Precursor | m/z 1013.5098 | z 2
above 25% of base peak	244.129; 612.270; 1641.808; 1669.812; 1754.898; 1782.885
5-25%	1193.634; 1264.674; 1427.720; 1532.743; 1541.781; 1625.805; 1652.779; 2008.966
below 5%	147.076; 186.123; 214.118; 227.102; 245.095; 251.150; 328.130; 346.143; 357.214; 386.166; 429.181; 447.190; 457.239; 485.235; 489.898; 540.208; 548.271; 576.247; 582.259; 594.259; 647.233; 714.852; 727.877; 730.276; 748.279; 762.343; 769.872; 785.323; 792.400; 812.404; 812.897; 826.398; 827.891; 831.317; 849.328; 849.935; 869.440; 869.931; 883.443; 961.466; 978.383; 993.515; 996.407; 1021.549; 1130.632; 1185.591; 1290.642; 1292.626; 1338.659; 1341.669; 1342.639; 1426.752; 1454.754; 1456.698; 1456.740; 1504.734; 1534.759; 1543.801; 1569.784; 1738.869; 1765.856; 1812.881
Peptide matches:
* NVDGVNYASITRNQHIPQ [99%]
Mods: none
Molecular formula: C86H136N28O29
Error: +1.1 ppm
Matched intensity: 72%
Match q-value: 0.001
Protein: Cathepsin Z (CTSZ, Q9UBR2)
Location: 70-87
Protein's organism: Homo sapiens
Observed mass: 2025.005 Da
Labelled peaks:
mz,ion
147.076,y1
186.123,a2
214.118,b2
227.102,y2-NH3
244.129,y2
251.150,internal HI
357.214,y3
386.166,b4
457.239,a5
485.235,b5
762.343,b7
826.398,b15-H2O^2
993.515,y8
1193.634,y10
1264.674,y11
1290.642,b12
1532.743,b14
1541.781,y13
1641.808,a15
1652.779,b15-NH3
1669.812,b15
1754.898,a16
1765.856,b16-NH3
1782.885,b16
1812.881,y16

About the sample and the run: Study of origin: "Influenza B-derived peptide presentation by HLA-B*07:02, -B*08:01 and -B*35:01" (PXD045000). Species sampled: Homo sapiens. Measurement was carried out with no protease digestion. Instrument | Q Exactive.